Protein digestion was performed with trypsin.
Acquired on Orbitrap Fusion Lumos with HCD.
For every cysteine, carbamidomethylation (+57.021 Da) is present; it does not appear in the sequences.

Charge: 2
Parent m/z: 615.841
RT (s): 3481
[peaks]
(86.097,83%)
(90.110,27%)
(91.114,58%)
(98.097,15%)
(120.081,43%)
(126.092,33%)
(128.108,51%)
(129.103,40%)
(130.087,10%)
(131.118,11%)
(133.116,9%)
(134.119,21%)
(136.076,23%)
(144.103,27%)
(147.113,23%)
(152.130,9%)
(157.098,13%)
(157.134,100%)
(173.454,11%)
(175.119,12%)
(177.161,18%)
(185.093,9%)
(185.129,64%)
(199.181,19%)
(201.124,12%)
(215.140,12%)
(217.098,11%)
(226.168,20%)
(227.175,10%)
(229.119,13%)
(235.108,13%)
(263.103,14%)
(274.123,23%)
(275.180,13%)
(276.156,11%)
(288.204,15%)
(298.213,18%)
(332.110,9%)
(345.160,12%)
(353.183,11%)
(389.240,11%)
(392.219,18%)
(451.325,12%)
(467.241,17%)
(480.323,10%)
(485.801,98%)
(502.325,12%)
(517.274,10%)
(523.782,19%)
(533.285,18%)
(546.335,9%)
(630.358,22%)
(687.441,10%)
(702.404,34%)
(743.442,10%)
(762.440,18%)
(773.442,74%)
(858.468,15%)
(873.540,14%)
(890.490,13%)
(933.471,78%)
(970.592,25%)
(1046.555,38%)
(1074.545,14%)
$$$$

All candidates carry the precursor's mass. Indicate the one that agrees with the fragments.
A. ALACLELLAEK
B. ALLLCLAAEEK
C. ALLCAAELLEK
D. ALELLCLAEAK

C fits best. Counting the matched b and y ions gives 6 for A, 8 for B, 12 for C and 4 for D.

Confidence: 0.99
Interpreted peaks:
  86.097 Imm-L/I
  129.103 y1-18
  130.087 y1-17
  147.113 y1
  157.134 a2
  185.129 b2
  276.156 y2
  298.213 b3
  345.160 internal LCA
  389.240 y3
  467.241 y8^2
  502.325 y4
  523.782 y9^2
  702.404 y6
  773.442 y7
  933.471 y8
  1046.555 y9
Likely also present: GVSEDILNDLR (2+, m/z 615.82): b2 157.098, y1 175.119, y2 288.204, y4 517.274, y5 630.358, y6 743.442, y7 858.468, y9 1074.545